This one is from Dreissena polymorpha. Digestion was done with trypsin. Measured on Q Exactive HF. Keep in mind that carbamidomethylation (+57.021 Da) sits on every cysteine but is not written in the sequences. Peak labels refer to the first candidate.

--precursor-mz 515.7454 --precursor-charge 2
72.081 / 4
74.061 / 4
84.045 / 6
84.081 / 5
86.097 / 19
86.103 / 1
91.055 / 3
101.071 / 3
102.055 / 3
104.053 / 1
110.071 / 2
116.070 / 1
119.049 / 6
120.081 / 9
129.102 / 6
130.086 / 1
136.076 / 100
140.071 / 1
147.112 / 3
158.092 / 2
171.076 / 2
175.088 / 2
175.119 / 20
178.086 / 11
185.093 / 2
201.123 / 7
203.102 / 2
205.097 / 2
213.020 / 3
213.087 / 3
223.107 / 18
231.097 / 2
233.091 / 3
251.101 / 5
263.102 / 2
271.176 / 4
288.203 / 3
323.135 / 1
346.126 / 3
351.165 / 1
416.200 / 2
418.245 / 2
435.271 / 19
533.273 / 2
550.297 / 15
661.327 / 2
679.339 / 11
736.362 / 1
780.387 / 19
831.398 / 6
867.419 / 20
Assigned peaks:
- y1, 175.119
- y2, 288.203
- y3, 435.271
- y4, 550.297
- y5, 679.339
- y6, 780.387
- y7, 867.419
- b2, 251.101
- y1-NH3, 158.092
- y2-NH3, 271.176
- y3-NH3, 418.245
- y4-NH3, 533.273
- y5-H2O, 661.327
- b2-H2O, 233.091
- a2, 223.107
- internal TE-CO, 203.102
- internal TE-H2O, 213.087
- internal TE, 231.097
- internal DF, 263.102
- internal TED, 346.126
- imm T, 74.061
- imm E-H2O, 84.045
- imm L/I, 86.097
- imm E, 102.055
- imm F, 120.081
- imm Y, 136.076
Proposed peptide: YSTEDFLR 0.99
Modified residues: none; Mass error: -0.5 ppm; Intensity explained: 79%; Precursor neutral mass: 1029.476 Da; Order not shown by the fragments: none